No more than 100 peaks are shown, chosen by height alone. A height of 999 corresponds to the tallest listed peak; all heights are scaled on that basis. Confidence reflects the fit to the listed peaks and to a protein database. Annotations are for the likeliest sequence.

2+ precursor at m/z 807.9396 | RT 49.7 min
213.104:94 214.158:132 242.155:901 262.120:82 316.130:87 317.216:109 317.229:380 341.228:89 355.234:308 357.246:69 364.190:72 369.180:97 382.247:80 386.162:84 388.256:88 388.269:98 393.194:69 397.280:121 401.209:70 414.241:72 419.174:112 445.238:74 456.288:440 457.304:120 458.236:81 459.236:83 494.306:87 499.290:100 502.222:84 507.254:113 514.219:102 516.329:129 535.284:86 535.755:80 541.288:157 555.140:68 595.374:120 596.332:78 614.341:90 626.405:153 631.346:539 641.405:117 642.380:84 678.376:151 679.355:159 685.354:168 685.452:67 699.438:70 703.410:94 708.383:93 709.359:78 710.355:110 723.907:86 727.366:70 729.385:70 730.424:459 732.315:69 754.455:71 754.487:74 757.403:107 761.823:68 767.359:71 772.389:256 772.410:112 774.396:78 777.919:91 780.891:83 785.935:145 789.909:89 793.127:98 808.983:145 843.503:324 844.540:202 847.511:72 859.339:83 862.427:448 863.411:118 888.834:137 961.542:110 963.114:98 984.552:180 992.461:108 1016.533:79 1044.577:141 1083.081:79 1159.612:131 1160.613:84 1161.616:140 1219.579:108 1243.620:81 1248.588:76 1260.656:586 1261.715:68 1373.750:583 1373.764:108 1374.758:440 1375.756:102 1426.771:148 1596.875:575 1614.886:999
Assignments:
m/z 317.22: y3 +LGK
m/z 388.26: y4 +A
m/z 631.35: y6 +DQ
m/z 730.42: y7 +V
m/z 843.50: y8 +I
m/z 1044.58: y10 +NS
m/z 1159.61: y11 +D
m/z 1260.66: y12 +T
m/z 1373.75: y13 +L
m/z 242.16: b2 +(cam)-IA
m/z 355.23: b3 +L
m/z 456.29: b4 +T
m/z 685.35: b6 +DN
m/z 772.39: b7 +S
m/z 984.55: b9 +IV
m/z 499.29: y5-NH3
m/z 1243.62: y12-NH3
m/z 678.38: y13-H2O 2+
m/z 1426.77: y14-H2O
m/z 214.16: a2
m/z 1614.89: parent
m/z 401.21: internal ALTD
m/z 414.24: internal NSIV
m/z 1160.61: y11 M+1
m/z 1374.76: y13 M+1
m/z 1375.76: y13 M+2
Candidates, best first:
1. (cam)-IALTDNSIVDQALGK | 75%

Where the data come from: The sample is from Arabidopsis thaliana. Experimental condition: material: seedlings; time: 10 days; extract: anti-GFP immunoprecipitation. Digested with trypsin. Instrument: timsTOF Pro, CID.